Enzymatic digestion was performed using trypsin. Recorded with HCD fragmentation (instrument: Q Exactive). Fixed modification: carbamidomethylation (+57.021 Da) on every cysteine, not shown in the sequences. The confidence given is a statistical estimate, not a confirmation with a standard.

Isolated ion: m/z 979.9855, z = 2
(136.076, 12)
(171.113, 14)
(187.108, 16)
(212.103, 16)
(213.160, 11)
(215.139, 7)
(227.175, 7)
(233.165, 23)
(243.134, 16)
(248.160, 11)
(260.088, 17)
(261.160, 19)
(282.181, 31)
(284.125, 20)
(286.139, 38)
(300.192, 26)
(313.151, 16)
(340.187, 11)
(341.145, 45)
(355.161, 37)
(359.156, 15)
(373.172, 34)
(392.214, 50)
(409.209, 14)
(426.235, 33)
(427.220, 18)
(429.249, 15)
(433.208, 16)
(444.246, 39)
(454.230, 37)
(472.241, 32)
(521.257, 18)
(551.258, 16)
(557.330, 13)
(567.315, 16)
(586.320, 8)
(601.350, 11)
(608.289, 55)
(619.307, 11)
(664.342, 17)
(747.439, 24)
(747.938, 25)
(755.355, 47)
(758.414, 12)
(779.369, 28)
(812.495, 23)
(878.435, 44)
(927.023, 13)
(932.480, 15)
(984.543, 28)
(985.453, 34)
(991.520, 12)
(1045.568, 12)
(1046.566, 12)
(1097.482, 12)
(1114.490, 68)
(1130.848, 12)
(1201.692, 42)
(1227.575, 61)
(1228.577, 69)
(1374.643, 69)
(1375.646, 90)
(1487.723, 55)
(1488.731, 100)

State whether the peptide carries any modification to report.
No, there is none to report.

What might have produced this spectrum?
1) LGDSVLFIETEFSEGSTK (prob. 99%)

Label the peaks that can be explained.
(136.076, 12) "?"
(171.113, 14) "b2"
(187.108, 16) "?"
(212.103, 16) "?"
(213.160, 11) "?"
(215.139, 7) "?"
(227.175, 7) "?"
(233.165, 23) "?"
(243.134, 16) "?"
(248.160, 11) "y2"
(260.088, 17) "internal-GDS"
(261.160, 19) "?"
(282.181, 31) "internal-SVL-H2O"
(284.125, 20) "?"
(286.139, 38) "b3"
(300.192, 26) "internal-SVL"
(313.151, 16) "?"
(340.187, 11) "?"
(341.145, 45) "?"
(355.161, 37) "b4-H2O"
(359.156, 15) "internal-GDSV"
(373.172, 34) "b4"
(392.214, 50) "y4"
(409.209, 14) "?"
(426.235, 33) "?"
(427.220, 18) "?"
(429.249, 15) "?"
(433.208, 16) "?"
(444.246, 39) "a5"
(454.230, 37) "b5-H2O"
(472.241, 32) "b5"
(521.257, 18) "y5"
(551.258, 16) "?"
(557.330, 13) "?"
(567.315, 16) "b6-H2O"
(586.320, 8) "?"
(601.350, 11) "?"
(608.289, 55) "y6"
(619.307, 11) "?"
(664.342, 17) "?"
(747.439, 24) "?"
(747.938, 25) "?"
(755.355, 47) "y7"
(758.414, 12) "?"
(779.369, 28) "?"
(812.495, 23) "?"
(878.435, 44) "?"
(927.023, 13) "?"
(932.480, 15) "?"
(984.543, 28) "?"
(985.453, 34) "y9"
(991.520, 12) "?"
(1045.568, 12) "?"
(1046.566, 12) "?"
(1097.482, 12) "?"
(1114.490, 68) "y10"
(1130.848, 12) "?"
(1201.692, 42) "?"
(1227.575, 61) "y11"
(1228.577, 69) "y11+i"
(1374.643, 69) "y12"
(1375.646, 90) "y12+i"
(1487.723, 55) "y13"
(1488.731, 100) "?"